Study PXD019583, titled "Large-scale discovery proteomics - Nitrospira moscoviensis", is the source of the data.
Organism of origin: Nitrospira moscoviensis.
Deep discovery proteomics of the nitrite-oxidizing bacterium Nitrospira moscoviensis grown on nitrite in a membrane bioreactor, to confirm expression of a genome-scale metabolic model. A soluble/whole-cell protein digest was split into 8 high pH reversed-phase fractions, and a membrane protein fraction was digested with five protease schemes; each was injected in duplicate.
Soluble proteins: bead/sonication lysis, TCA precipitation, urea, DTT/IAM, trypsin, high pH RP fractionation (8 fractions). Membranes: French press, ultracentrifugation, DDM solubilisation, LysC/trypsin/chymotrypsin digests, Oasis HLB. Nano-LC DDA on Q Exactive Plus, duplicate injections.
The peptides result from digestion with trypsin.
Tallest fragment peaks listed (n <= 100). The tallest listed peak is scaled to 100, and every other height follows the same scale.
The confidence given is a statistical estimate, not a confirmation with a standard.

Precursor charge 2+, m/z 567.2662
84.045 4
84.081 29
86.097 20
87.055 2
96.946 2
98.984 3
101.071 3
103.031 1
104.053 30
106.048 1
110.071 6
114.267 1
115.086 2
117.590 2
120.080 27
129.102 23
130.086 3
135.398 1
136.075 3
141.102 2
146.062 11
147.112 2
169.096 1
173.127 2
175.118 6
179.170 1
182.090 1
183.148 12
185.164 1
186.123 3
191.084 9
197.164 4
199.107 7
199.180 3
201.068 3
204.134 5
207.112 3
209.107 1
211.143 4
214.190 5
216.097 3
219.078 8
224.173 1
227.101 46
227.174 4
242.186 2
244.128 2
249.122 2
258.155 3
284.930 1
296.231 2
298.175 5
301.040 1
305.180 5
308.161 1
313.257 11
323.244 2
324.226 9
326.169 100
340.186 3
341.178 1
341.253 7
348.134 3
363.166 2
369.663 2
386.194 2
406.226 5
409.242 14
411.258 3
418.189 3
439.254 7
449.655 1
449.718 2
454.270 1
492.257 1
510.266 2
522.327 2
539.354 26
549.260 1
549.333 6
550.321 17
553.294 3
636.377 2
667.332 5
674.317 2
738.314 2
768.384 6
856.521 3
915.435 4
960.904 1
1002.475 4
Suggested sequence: MSFTNFTTGK
ID confidence: secure, 99%
Modified residues: none | Formula: C50H76N12O16S | Calculated mass: 1132.5223 Da | Intensity explained: 29% | Bonds covered: 9 of 9 | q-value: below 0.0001 | Source protein: Activator of Hsp90 ATPase 1 family protein (NITMOv2_1380, A0A0K2GB41) | Residues: 55-64 | Protein's organism: Nitrospira moscoviensis | Order taken from the database: none
Peak annotations: y1 147.112, y2 204.134, y3 305.180, y4 406.226, y5 553.294, y6 667.332, y7 768.384, y9 1002.475, b2 219.078, y1-18 129.102, y1-17 130.086, y2-18 186.123, y8-17^2 449.718, b2-18 201.068, b3-18 348.134, a2 191.084, immonium K-17 84.081, immonium N 87.055, immonium M 104.053, immonium F 120.080